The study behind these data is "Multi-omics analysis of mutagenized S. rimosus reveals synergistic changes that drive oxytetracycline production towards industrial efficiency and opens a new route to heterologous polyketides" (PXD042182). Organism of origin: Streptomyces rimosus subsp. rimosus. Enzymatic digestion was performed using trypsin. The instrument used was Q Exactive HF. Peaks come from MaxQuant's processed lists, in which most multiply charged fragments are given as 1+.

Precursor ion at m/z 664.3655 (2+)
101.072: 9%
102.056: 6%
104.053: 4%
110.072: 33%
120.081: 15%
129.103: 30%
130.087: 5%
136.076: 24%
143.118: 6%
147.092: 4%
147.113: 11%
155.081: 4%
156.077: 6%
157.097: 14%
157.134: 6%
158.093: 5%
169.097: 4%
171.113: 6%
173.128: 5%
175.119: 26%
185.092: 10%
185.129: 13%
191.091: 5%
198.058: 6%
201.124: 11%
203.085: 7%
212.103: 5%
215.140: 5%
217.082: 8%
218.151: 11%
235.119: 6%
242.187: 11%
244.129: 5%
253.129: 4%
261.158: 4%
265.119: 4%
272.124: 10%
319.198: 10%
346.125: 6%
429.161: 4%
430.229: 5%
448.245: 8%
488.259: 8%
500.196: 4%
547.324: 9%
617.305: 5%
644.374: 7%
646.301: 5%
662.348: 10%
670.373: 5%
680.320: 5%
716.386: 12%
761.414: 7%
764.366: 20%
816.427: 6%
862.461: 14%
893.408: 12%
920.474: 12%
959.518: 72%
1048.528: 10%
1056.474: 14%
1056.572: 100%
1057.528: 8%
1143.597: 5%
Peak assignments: 175.12 -> y1; 448.25 -> y4; 547.32 -> y5; 662.35 -> y6; 761.41 -> y7; 862.46 -> y8; 959.52 -> y9; 1056.57 -> y10; 1143.60 -> y11; 185.13 -> b2; 158.09 -> y1-NH3; 157.13 -> a2
Sequence: LASPPTVDVSVSR (near certain, 99%)
Mods: none | Elemental formula: C57H98N16O20 | Cleavages seen: 9 of 12 | From protein: histidine kinase (SRIMR7_11475, A0ABY3YXP7) | Taxon: Streptomyces rimosus | Precursor neutral mass: 1326.716 Da | Order not shown by the fragments: L1-A2, S10-S12